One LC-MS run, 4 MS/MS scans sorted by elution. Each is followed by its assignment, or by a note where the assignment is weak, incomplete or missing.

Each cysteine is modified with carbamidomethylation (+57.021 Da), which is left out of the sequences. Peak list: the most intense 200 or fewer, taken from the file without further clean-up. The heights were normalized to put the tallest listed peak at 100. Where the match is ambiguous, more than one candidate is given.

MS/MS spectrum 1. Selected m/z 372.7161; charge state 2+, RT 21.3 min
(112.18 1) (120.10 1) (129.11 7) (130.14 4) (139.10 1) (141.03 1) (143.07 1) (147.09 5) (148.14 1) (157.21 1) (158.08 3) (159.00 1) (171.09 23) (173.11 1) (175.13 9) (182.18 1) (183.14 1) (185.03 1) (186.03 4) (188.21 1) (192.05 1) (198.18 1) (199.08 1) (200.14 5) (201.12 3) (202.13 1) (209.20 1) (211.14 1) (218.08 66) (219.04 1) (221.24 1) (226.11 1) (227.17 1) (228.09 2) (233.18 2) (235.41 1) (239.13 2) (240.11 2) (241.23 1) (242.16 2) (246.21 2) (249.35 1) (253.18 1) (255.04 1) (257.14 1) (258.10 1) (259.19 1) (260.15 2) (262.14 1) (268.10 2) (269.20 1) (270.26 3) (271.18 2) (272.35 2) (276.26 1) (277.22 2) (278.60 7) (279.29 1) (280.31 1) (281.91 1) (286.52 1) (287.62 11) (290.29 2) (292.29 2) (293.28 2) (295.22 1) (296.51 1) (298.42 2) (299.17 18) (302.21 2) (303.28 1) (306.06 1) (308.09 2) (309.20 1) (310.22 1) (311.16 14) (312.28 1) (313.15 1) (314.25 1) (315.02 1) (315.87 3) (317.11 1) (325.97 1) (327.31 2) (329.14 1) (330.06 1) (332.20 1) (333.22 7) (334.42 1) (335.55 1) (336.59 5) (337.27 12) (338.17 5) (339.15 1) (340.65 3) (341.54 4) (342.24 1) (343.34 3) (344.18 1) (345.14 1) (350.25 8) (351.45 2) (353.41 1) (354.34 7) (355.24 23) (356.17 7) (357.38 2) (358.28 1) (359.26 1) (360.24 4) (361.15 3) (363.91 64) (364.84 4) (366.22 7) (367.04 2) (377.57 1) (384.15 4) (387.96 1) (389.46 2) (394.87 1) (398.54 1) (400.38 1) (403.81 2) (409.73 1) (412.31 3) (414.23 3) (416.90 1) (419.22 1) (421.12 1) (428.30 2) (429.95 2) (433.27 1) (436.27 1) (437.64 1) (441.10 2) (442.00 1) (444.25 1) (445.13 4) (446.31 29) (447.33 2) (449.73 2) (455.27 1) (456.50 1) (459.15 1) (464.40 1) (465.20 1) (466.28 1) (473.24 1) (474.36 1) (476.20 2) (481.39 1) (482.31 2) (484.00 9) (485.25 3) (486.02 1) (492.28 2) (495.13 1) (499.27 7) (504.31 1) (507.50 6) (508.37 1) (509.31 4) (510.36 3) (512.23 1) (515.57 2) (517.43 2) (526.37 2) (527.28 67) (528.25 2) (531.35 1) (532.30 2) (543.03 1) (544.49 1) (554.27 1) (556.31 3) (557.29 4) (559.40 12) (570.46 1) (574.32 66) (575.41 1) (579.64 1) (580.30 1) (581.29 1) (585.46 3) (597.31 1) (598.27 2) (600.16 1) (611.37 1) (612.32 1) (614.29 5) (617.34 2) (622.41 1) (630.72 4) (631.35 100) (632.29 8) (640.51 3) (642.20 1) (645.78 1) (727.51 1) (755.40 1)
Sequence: IGQLDAK
Estimated confidence: 99%
Labelled peaks:
- y6, 631.35
- b5, 527.28
- y5, 574.32
- y2, 218.08
- p-H2O²⁺, 363.91
- y4, 446.31
- b2, 171.09
- b3, 299.17
- y5²⁺, 287.62
- y6 iso1, 632.29
- y3, 333.22
- y1-H2O, 129.11
- y1, 147.09
- y6-NH3, 614.29
- y2-H2O, 200.14
- y5-NH3, 557.29
- b5-H2O, 509.31
- b4, 412.31
- y5-H2O, 556.31
- y4-H2O, 428.30
- y4 iso1, 447.33
- b5 iso1, 528.25
- b6, 598.27
- y5 iso1, 575.41

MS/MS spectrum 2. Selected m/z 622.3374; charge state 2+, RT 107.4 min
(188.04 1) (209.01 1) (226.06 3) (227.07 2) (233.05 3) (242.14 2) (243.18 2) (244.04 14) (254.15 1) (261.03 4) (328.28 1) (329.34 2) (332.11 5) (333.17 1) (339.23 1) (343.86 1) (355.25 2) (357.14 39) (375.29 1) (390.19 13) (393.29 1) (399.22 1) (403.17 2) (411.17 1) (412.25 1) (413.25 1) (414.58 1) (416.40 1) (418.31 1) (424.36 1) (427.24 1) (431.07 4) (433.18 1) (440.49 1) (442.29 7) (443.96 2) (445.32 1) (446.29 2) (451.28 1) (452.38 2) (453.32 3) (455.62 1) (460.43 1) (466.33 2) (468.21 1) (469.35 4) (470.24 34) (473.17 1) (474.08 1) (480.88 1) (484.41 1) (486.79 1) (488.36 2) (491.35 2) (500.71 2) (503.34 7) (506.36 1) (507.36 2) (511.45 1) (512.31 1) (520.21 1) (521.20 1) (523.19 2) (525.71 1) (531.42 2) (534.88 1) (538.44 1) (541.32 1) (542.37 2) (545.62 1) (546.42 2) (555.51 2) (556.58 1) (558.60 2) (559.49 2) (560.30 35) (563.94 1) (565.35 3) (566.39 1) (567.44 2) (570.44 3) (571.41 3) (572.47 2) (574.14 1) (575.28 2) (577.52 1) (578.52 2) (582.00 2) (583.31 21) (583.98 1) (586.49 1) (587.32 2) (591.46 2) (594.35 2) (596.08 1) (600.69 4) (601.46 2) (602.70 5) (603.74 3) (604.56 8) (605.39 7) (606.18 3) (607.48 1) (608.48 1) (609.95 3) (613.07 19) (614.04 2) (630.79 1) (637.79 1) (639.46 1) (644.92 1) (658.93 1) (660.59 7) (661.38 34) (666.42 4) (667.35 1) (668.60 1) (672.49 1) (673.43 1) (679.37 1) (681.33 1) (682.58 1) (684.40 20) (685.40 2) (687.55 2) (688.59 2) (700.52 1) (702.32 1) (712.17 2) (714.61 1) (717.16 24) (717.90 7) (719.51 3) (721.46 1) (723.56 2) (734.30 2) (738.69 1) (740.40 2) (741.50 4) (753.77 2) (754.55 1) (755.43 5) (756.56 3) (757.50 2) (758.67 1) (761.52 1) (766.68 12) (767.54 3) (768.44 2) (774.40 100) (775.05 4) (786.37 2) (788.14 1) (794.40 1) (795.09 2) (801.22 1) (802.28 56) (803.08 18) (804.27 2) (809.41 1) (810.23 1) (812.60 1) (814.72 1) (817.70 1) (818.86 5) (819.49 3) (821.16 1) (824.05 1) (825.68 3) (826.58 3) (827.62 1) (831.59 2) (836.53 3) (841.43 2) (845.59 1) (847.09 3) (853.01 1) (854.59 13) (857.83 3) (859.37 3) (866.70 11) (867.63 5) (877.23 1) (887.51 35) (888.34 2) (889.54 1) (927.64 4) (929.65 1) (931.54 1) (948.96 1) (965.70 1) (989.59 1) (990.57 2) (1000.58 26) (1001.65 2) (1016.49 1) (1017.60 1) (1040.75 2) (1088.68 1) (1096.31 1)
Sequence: DQLIITGIYAH
Estimated confidence: 99%
Labelled peaks:
- y7, 774.40
- b3, 357.14
- y5, 560.30
- y8, 887.51
- y6, 661.38
- b4, 470.24
- y9, 1000.58
- b5, 583.31
- b6, 684.40
- p-H2O²⁺, 613.07
- b2, 244.04
- y3, 390.19
- b8, 854.59
- a4, 442.29
- y4, 503.34
- b7, 741.50
- b6-H2O, 666.42
- b2-H2O, 226.06
- b5-H2O, 565.35
- b8-H2O, 836.53
- b4-NH3, 453.32
- y8 iso1, 888.34
- y9 iso1, 1001.65
- b6 iso1, 685.40
- b5-H2O iso1, 566.39

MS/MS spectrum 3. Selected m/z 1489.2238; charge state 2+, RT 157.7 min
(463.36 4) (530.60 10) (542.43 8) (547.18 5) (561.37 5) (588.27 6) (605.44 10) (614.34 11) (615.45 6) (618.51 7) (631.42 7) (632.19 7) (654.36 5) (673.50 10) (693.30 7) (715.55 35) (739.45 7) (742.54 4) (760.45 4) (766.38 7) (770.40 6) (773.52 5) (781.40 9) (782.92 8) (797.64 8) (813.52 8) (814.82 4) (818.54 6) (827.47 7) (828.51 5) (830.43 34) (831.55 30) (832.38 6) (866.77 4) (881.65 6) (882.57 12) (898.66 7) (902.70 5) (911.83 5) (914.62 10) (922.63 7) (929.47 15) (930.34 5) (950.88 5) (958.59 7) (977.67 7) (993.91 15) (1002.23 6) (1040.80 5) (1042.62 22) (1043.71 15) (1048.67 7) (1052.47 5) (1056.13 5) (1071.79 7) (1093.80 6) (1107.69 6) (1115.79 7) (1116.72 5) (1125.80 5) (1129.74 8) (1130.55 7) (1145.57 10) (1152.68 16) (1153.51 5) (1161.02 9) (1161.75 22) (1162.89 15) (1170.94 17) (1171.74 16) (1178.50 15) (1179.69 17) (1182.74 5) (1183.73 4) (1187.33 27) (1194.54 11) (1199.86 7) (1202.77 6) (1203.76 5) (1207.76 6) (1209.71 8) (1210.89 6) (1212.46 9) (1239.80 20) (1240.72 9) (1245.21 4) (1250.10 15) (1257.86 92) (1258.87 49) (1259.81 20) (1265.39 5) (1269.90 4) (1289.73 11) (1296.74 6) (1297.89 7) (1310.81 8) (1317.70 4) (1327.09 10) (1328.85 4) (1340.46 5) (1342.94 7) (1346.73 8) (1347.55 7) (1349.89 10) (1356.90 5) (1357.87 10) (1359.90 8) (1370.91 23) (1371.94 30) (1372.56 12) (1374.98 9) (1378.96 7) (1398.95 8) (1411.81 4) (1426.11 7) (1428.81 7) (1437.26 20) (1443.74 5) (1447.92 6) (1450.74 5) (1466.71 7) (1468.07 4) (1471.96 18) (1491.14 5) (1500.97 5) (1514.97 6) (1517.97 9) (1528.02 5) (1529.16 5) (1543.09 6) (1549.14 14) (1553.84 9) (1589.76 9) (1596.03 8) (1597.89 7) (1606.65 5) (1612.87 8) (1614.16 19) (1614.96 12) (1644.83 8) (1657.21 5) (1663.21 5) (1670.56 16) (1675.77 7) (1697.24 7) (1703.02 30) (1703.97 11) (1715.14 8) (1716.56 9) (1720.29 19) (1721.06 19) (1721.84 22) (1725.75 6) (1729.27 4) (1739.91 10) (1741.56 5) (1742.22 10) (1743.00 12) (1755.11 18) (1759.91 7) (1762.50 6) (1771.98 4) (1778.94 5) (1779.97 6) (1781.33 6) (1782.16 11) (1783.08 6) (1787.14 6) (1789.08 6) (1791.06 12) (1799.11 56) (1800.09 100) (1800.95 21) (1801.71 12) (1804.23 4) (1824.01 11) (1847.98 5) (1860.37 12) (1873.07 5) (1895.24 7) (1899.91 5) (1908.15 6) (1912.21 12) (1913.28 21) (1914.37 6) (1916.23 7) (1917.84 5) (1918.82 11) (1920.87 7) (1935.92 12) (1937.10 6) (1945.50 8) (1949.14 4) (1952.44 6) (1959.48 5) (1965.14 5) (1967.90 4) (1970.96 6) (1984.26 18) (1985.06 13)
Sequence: GQSFN[Deamidated]APYEAIGEELLSQLVDTFYER
Estimated confidence: 45%
Close rivals: GQSFNAPYEAIGEELLSQLVDTFYER via the M+1 peak (prob. 25%); GQSFNAPYEAIGEELLSQ[Deamidated]LVDTFYER (prob. 15%); GQ[Deamidated]SFNAPYEAIGEELLSQLVDTFYER (prob. 5%)
The 1 Da shift has two readings: isotope or deamidation.
Labelled peaks (top candidate):
- y10, 1257.86
- y15, 1799.11
- y10 iso1, 1258.87
- y5, 715.55
- y6, 830.43
- b16-H2O, 1703.02
- y11, 1370.91
- y8, 1042.62
- b11-H2O, 1161.75
- y10-H2O, 1239.80
- b11, 1179.69
- y9, 1170.94
- y9-H2O, 1152.68
- b11-H2O iso1, 1162.89
- y8 iso1, 1043.71
- y7, 929.47
- b17-NH3, 1791.06
- y16, 1912.21
- b18, 1935.92
- y4, 614.34
- y14, 1742.22
- b15-H2O, 1589.76
- y10-H2O iso1, 1240.72
- y13, 1612.87
- y6-NH3, 813.52
- y13-NH3, 1596.03
- b9-H2O, 977.67
- b10-H2O, 1048.67
- b18 iso1, 1937.10
- y17-H2O, 1965.14
- y7 iso1, 930.34
- y9-H2O iso1, 1153.51

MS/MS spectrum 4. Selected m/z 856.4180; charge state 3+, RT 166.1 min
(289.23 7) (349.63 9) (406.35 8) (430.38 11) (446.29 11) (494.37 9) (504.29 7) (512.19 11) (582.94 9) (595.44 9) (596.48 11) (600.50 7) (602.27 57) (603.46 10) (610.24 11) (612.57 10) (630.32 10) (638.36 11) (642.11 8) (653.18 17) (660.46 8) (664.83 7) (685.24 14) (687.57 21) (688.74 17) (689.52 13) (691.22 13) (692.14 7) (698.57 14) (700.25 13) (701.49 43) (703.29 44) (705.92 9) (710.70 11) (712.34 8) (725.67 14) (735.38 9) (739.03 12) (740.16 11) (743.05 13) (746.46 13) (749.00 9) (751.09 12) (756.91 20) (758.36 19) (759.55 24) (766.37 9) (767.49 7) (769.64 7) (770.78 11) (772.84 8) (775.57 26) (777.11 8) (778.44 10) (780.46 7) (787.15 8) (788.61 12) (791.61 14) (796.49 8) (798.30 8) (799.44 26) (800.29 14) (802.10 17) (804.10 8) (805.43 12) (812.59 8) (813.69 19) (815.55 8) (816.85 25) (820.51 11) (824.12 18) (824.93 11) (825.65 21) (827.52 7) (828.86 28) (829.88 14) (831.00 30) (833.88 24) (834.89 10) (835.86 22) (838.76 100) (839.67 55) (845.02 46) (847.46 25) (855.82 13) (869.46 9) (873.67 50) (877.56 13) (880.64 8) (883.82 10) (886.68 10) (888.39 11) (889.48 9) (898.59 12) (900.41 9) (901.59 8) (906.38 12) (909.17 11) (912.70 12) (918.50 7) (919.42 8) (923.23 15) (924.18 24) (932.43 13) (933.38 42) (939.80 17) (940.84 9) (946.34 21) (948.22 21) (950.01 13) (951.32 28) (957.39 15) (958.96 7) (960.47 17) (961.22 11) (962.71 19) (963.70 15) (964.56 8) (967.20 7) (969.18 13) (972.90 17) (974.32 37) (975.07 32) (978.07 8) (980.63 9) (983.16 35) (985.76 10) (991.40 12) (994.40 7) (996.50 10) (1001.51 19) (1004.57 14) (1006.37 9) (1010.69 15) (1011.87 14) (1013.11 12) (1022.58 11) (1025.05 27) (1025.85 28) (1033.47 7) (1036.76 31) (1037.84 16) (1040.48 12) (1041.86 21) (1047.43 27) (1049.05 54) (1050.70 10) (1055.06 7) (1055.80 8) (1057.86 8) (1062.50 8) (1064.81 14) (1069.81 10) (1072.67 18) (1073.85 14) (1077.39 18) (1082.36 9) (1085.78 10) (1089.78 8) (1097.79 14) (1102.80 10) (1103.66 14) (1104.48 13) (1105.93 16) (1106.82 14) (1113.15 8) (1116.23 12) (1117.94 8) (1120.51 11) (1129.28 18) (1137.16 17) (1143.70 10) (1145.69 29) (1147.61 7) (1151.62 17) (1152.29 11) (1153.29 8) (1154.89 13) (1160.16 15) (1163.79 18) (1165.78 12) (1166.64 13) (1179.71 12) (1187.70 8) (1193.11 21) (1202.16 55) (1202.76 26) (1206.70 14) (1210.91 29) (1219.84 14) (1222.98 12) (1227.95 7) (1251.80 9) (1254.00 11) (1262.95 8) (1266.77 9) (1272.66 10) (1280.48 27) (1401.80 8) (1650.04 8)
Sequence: DFDHMLEIANNTEYGLTGALLTK via the M+1 peak
Estimated confidence: 35%
Close rivals: DFDHMLEIANN[Deamidated]TEYGLTGALLTK (prob. 25%); DFDHMLEIAN[Deamidated]NTEYGLTGALLTK (prob. 25%)
Labelled peaks (top candidate):
- y6, 602.27
- y9, 873.67
- y7, 703.29
- b12²⁺, 701.49
- b17²⁺, 983.16
- y10, 1036.76
- y16-H2O²⁺, 831.00
- b14²⁺, 847.46
- b8, 1001.51
- y10 iso1, 1037.84
- b21²⁺, 1160.16
- b20²⁺, 1103.66
- b16²⁺, 932.43
- y11, 1165.78
- b7, 888.39
- y18²⁺, 961.22
- y6 iso1, 603.46
- y12, 1266.77
- b12, 1401.80
- y11-H2O, 1147.61

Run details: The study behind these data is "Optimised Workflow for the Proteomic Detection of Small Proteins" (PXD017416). The analysed material came from Bacillus subtilis subsp. subtilis str. 168. The sample: strain: 168 trp+; material: cells; extract: trypsin digest; method: LTQ Orbitrap Elite, CID. Digestion of the proteins employed trypsin. Tandem mass spectra were obtained by CID. Expect fragment mass errors of up to 0.5 m/z.